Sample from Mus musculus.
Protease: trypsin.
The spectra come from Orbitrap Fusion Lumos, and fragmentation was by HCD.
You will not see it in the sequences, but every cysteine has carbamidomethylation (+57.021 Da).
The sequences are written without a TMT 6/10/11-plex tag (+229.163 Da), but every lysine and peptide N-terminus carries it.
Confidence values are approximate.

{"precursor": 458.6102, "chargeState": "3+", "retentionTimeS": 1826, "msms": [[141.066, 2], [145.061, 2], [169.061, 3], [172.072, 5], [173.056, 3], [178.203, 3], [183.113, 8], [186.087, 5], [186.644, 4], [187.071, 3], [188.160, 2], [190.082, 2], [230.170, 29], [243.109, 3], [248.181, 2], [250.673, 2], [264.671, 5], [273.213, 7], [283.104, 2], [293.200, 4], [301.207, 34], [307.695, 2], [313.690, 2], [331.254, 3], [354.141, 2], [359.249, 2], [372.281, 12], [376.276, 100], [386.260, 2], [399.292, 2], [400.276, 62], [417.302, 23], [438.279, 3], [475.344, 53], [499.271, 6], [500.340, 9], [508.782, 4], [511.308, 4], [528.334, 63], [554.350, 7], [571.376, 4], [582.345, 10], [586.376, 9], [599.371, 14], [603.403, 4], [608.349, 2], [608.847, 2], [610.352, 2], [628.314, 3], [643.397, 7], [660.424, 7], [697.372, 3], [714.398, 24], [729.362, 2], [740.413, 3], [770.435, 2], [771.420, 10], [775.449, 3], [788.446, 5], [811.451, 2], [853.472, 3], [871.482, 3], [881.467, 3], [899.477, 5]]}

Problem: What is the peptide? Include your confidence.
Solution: AVQADGQVK, almost certain, 99%

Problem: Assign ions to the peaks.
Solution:
145.06	internal DG-CO
173.06	internal DG
186.09	internal GQ
187.07	internal AD
230.17	cleaved tag
273.21	a1
301.21	b1
359.25	y1-NH3
372.28	a2
376.28	y1
400.28	b2
475.34	y2
500.34	a3
511.31	b3-NH3
528.33	b3
571.38	a4
582.35	b4-NH3
586.38	y3-NH3
599.37	b4
603.40	y3
643.40	y4-NH3
660.42	y4
697.37	b5-NH3
714.40	b5
771.42	b6
775.45	y5
871.48	a7
881.47	b7-H2O
899.48	b7